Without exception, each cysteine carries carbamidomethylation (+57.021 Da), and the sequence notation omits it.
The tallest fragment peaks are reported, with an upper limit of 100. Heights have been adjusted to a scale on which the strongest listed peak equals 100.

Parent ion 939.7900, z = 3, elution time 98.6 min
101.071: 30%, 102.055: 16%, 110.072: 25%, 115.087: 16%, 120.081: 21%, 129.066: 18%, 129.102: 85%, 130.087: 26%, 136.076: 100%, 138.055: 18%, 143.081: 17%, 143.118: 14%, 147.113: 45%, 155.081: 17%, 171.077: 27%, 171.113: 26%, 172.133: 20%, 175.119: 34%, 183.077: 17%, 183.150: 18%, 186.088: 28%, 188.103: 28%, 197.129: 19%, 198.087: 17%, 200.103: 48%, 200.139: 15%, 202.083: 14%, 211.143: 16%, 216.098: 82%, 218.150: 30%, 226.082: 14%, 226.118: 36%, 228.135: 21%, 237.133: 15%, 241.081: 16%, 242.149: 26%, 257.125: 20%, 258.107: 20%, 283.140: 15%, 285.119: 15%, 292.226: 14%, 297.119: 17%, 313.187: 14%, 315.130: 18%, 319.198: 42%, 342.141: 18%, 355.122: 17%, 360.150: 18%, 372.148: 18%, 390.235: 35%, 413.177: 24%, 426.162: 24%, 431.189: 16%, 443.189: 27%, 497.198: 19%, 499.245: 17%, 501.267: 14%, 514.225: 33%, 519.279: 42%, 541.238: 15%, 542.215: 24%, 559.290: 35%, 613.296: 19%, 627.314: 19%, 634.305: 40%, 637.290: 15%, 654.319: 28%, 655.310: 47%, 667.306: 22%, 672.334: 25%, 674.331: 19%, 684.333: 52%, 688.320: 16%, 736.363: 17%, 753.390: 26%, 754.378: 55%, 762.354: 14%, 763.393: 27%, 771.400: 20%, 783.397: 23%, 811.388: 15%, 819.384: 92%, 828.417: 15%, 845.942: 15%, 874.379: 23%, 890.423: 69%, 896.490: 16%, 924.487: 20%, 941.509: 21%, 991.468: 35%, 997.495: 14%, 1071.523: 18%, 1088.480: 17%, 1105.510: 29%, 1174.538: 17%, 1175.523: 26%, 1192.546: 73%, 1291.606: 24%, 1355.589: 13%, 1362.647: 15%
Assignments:
101.071 immonium Q
102.055 immonium E
115.087 int. AA-CO
129.066 int. AG
129.102 y1-H2O
130.087 y1-NH3
143.081 int. AA
143.118 int. GL-CO
147.113 y1
171.113 int. GL
186.088 int. GQ
188.103 a2
198.087 b2-H2O
200.103 int. AQ
200.139 y2-H2O
202.083 int. SN
216.098 b2
218.150 y2
242.149 int. QL
257.125 int. AGQ
258.107 int. QE
313.187 int. AQL
319.198 y3
342.141 b4-H2O
360.150 b4
372.148 int. AGQD
390.235 y4
413.177 b5-H2O
431.189 b5
501.267 y5-H2O
519.279 y5
541.238 b6-H2O
542.215 b6-NH3
634.305 y6
654.319 b7-H2O
655.310 b7-NH3
672.334 b7
753.390 b8-H2O
754.378 b8-NH3
771.400 b8
811.388 b9-NH3
819.384 y8
828.417 b9
890.423 y9
924.487 b10-NH3
941.509 b10
991.468 y10
1088.480 y11-NH3
1105.510 y11
1174.538 y12-H2O
1175.523 y12-NH3
1192.546 y12
1291.606 y13
1362.647 y14
Best candidate: NTGSAQLVGLAQEN(deam)AAVSNTAGQDEATAK
Estimated confidence: 50%
Other contenders: NTGSAQLVGLAQ(deam)ENAAVSNTAGQDEATAK 30%; NTGSAQLVGLAQENAAVSNTAGQDEATAK picked at isotope +1 20%
From protein: Protein phosphatase 1 regulatory subunit 21 (PPP1R21, Q6ZMI0)
Species: Homo sapiens
Measured neutral mass: 2816.348 Da

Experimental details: Species of origin: Homo sapiens. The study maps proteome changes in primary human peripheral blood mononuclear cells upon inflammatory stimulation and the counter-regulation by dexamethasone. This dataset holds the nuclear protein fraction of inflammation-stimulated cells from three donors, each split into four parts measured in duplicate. Experimental condition: material: peripheral blood mononuclear cells; treatment: inflammatory stimulation; extract: nuclear proteins; method: Q Exactive LC-MS/MS. Proteolysis: trypsin. How were the ions fragmented? By HCD.